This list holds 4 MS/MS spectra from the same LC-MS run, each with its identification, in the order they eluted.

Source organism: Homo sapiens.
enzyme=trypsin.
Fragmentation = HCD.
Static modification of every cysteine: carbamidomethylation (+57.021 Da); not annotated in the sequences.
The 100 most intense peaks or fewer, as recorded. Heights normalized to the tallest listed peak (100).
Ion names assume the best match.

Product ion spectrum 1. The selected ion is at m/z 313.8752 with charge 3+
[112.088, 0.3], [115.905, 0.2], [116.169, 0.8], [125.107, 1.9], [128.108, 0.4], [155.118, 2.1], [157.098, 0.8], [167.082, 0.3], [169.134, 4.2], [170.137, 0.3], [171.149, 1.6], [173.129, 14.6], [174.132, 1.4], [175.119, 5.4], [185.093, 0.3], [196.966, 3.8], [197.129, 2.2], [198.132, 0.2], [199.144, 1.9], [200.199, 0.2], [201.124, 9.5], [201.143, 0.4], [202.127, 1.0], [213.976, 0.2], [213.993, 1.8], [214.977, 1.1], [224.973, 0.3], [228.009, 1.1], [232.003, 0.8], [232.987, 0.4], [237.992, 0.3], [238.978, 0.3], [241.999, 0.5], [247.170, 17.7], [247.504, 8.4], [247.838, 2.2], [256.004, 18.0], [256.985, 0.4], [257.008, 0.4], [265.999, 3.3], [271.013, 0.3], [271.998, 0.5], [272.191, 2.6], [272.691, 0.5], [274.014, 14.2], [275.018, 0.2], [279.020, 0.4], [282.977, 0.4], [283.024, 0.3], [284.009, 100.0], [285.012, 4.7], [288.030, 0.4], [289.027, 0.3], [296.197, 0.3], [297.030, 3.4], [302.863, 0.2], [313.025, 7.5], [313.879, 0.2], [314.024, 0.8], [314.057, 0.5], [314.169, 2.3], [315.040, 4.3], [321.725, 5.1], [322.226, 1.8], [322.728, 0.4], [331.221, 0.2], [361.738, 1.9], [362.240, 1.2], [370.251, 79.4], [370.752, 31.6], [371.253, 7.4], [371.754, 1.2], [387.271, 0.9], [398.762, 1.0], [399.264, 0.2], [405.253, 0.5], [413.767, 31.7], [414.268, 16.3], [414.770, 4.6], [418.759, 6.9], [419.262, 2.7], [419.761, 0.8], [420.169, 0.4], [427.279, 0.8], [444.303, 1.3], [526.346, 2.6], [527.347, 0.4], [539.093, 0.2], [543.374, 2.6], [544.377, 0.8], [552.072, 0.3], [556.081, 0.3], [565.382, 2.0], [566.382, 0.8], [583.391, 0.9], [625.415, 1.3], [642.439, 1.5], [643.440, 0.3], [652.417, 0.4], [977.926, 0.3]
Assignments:
370.251: y6++
413.767: y7++
370.752: y6++ M+1
247.170: y6+++
414.268: y7++ M+1
173.129: a2
201.124: b2
247.504: y6+++ M+1
371.253: y6++ M+2
175.119: y1
321.725: y5++
414.770: y7++ M+2
169.134: internal PV-CO
526.346: y4-NH3
272.191: y4++
543.374: y4
247.838: y6+++ M+2
197.129: internal PV
565.382: internal PVVIR
199.144: internal VV
361.738: y6-NH3++
322.226: y5++ M+1
171.149: internal VV-CO
642.439: y5
174.132: a2 M+1
625.415: y5-NH3
444.303: y3
362.240: y6-NH3++ M+1
371.754: y6++ M+3
202.127: b2 M+1
566.382: internal PVVIR M+1
544.377: y4 M+1
427.279: y3-NH3
157.098: internal SP-CO
272.691: y4++ M+1
405.253: y7-NH3++
322.728: y5++ M+2
527.347: y4-NH3 M+1
185.093: internal SP
296.197: internal PVV
112.088: imm(R-NH3)
167.082: internal SP-H2O
170.137: internal PV-CO M+1
643.440: y5 M+1
331.221: y2
198.132: internal PV M+1
Putative peptide: LSPVVIRR
Assignment confidence: high, 99%

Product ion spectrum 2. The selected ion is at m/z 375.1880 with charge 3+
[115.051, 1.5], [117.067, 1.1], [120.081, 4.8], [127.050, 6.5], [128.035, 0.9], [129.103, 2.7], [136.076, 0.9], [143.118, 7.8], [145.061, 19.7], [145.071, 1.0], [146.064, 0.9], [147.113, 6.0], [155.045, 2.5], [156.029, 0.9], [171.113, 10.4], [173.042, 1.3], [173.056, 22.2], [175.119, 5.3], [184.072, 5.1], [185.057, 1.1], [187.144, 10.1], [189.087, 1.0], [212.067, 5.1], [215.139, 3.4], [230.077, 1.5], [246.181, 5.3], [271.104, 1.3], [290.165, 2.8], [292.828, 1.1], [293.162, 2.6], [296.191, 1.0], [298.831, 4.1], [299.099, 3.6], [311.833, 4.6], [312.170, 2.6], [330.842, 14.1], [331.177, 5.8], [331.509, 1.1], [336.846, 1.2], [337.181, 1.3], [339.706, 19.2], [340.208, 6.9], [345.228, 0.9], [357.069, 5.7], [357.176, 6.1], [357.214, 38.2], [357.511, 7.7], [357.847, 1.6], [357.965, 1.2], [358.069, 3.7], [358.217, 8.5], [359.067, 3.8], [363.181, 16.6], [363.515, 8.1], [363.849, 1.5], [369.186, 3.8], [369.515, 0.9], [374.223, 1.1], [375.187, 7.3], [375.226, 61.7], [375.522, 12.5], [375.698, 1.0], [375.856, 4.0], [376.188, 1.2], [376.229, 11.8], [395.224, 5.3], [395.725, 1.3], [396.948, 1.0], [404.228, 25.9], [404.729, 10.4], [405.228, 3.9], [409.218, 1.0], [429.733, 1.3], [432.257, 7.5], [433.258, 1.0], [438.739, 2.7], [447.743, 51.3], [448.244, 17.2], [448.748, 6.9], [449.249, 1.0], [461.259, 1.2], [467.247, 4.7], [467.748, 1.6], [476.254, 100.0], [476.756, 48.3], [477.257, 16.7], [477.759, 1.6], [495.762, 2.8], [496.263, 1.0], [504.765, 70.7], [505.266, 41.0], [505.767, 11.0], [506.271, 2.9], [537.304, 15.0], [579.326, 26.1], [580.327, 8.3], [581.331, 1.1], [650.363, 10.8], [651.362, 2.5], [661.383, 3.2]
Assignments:
476.254: y8++
504.765: y9++
447.743: y7++
476.756: y8++ M+1
505.266: y9++ M+1
404.228: y6++
173.056: b2
145.061: a2
339.706: y5++
448.244: y7++ M+1
477.257: y8++ M+2
505.767: y9++ M+2
404.729: y6++ M+1
375.187: precursor+++
340.208: y5++ M+1
448.748: y7++ M+2
175.119: y1
395.224: y6-H2O++
212.067: b3-H2O
120.081: imm(F)
467.247: y8-H2O++
298.831: y7+++
405.228: y6++ M+2
369.186: precursor-H2O+++
299.099: b4-H2O
661.383: y5-NH3
506.271: y9++ M+3
495.762: y9-H2O++
438.739: y7-H2O++
155.045: b2-H2O
467.748: y8-H2O++ M+1
477.759: y8++ M+3
115.051: internal GG
230.077: b3
395.725: y6-H2O++ M+1
337.181: y9+++ M+1
461.259: y3-NH3
336.846: y9+++
496.263: y9-H2O++ M+1
296.191: y4++
449.249: y7++ M+3
369.515: precursor-NH3+++
156.029: b2-NH3
146.064: a2 M+1
Putative peptide: N[Deamidated]GGSESLFRR
Assignment confidence: high, 99%

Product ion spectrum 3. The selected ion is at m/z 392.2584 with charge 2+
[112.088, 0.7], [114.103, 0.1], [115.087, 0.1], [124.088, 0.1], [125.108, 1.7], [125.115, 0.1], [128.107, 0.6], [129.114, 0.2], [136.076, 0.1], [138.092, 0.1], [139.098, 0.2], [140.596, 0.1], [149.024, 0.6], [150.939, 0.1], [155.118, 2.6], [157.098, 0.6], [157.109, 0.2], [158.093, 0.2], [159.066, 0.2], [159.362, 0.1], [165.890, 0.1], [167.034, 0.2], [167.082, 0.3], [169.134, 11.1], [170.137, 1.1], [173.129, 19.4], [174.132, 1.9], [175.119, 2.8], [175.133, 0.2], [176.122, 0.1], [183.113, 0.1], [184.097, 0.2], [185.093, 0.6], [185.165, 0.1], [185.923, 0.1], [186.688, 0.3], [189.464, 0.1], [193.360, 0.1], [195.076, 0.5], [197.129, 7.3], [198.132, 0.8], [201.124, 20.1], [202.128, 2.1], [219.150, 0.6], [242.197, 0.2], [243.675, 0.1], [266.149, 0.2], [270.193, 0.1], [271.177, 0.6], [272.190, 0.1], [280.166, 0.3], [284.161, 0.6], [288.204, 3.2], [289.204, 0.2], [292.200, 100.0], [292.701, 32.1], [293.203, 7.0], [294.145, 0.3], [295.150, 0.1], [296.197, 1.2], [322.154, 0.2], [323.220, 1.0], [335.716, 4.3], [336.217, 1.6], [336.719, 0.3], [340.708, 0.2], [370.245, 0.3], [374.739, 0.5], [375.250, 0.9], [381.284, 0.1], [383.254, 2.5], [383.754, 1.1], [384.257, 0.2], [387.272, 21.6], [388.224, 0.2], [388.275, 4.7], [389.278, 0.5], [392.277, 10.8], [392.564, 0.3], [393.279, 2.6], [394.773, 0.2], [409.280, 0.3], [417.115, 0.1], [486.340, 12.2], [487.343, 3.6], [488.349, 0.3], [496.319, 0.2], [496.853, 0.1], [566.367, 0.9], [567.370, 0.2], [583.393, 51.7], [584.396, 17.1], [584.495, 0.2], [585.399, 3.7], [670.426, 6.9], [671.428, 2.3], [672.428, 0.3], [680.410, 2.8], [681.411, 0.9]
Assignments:
292.200: y5++
583.393: y5
292.701: y5++ M+1
387.272: y3
201.124: b2
173.129: a2
584.396: y5 M+1
486.340: y4
169.134: internal PV-CO
197.129: internal PV
293.203: y5++ M+2
670.426: y6
388.275: y3 M+1
335.716: y6++
585.399: y5 M+2
487.343: y4 M+1
288.204: y2
175.119: y1
383.254: precursor-H2O++
671.428: y6 M+1
202.128: b2 M+1
174.132: a2 M+1
336.217: y6++ M+1
296.197: internal PVV
383.754: precursor-H2O++ M+1
170.137: internal PV-CO M+1
566.367: y5-NH3
198.132: internal PV M+1
112.088: imm(R-NH3)
185.093: internal SP
157.098: internal SP-CO
271.177: y2-NH3
284.161: internal SPV
389.278: y3 M+2
336.719: y6++ M+2
370.245: y3-NH3
672.428: y6 M+2
167.082: internal SP-H2O
280.166: b3-H2O
409.280: internal PVVI
488.349: y4 M+2
384.257: precursor-H2O++ M+2
129.114: imm(R)
289.204: y2 M+1
567.370: y5-NH3 M+1
157.109: y1-H2O
266.149: internal SPV-H2O
158.093: y1-NH3
243.675: y4++
270.193: y2-H2O
176.122: y1 M+1
183.113: b2-H2O
Putative peptide: LSPVVIR
Assignment confidence: high, 99%

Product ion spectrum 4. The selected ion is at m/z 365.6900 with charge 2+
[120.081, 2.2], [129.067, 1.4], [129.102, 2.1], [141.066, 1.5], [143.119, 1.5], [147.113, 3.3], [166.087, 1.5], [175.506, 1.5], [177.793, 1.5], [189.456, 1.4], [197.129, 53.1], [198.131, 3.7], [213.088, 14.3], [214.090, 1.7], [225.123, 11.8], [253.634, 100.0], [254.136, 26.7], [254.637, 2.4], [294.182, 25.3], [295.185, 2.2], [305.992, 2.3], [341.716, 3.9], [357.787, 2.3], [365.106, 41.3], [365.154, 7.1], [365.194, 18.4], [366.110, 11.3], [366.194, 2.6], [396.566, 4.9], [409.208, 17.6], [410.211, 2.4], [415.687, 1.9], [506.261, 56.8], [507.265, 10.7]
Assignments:
253.634: y4++
506.261: y4
197.129: a2
254.136: y4++ M+1
294.182: y2
409.208: y3
213.088: internal PD
225.123: b2
507.265: y4 M+1
198.131: a2 M+1
147.113: y1
254.637: y4++ M+2
410.211: y3 M+1
295.185: y2 M+1
120.081: imm(F)
129.102: y1-H2O
214.090: internal PD M+1
Putative peptide: [Gln->pyro-Glu]-QLPDFK
Assignment confidence: fairly high, 85%